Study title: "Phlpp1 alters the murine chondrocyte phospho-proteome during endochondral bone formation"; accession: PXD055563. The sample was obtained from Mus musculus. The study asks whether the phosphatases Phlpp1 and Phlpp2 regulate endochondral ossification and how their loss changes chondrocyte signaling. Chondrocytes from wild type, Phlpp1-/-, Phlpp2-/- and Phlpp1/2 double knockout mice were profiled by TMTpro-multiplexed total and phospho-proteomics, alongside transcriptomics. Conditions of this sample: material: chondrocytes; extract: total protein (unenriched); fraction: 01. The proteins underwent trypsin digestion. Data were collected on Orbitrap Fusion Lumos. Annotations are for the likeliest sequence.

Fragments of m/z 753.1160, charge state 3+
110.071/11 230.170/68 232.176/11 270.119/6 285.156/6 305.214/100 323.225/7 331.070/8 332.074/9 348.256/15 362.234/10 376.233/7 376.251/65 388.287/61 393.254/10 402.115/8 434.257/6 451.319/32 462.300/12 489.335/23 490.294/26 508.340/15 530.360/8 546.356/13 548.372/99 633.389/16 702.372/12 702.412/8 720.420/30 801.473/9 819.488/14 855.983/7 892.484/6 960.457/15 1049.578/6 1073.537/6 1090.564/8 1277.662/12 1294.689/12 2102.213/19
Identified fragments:
ion	m/z
y_1+ +K(+304.21)	451.319
y_2+ +P	548.372
b_1+ +(+304.21)-A	376.251
b_2+ +L	489.335
b_3+ +G	546.356
b_4+ +S	633.389
b_5+ +S	720.420
b_6+ +V	819.488
b_8+ +TE	1049.578
b_10+ +NN	1277.662
y_2-H2O+	530.360
b_5-H2O+	702.412
b_6-H2O+	801.473
a_1+	348.256
cleaved tag	305.214
Call: (+304.21)-ALGSSVTENNK(+304.21)PK(+304.21) (prob. 99%)
PTMs: a TMTpro tag on the N-terminus, a TMTpro tag on K11 and a TMTpro tag on K13
Formula: C80[13C]21H172N20[15N]6O30
Precursor error: +0.1 ppm
Cleavages seen: 10 of 12
From protein: Transport and Golgi organization protein 1 homolog (Mia3, Q8BI84)
Organism: Mus musculus